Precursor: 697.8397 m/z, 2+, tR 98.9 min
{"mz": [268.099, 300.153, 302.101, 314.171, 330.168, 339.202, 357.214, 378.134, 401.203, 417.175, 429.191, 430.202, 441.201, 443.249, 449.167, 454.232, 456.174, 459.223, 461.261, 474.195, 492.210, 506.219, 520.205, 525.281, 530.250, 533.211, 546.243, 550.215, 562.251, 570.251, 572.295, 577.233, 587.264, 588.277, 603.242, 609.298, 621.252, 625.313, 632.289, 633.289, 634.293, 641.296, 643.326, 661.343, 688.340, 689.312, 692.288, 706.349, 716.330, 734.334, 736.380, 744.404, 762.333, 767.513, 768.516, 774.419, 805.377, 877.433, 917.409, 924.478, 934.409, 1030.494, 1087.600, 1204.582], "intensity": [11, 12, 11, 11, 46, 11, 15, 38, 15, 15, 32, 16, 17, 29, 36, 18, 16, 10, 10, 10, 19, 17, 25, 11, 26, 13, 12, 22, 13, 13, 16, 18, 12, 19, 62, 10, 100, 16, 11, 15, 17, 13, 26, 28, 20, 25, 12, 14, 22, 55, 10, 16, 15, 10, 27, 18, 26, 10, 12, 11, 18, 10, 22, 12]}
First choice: TAFDDAIAELDTL
Certainty: 85%
Competing matches: something else, probability 15%
Elemental formula: C61H95N13O24
Precursor error: +2.5 ppm
Matched intensity: 47%
Bond coverage: 5 of 12
Termini: one end was not made by the enzyme
Stretches of unproven order: T1-D5, L10-L13
Annotated peaks: 621.252 b6 | 603.242 b6-H2O | 734.334 b7 | 330.168 y3-H2O | 449.167 internal AFDD | 443.249 y4-H2O | 661.343 y6 | 643.326 y6-H2O | 805.377 b8 | 689.312 p-NH3 2+ | 550.215 b5 | 716.330 b7-H2O | 934.409 b9 | 774.419 y7 | 572.295 y5-H2O | 417.175 b4-H2O | 300.153 internal DAI | 1204.582 y11-H2O | 302.101 internal DDA | 314.171 internal IAE | 461.261 y4

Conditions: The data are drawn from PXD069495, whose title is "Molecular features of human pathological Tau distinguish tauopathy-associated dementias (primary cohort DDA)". The biological material was derived from Homo sapiens. Pathological Tau was isolated from post-mortem brains of people with different tauopathies (Alzheimer disease, familial AD, chronic traumatic encephalopathy, corticobasal degeneration, Pick's disease, progressive supranuclear palsy, dementia with Lewy bodies) and healthy controls to map disease-specific post-translational modifications. This subset holds data-dependent acquisition runs of sarkosyl-insoluble Tau fractions from Alzheimer disease and chronic traumatic encephalopathy cases. Experimental condition: material: cerebral cortex; clinical group: Alzheimer disease; extract: sarkosyl-insoluble fraction. Protease used: trypsin. Instrument for these spectra: timsTOF Pro.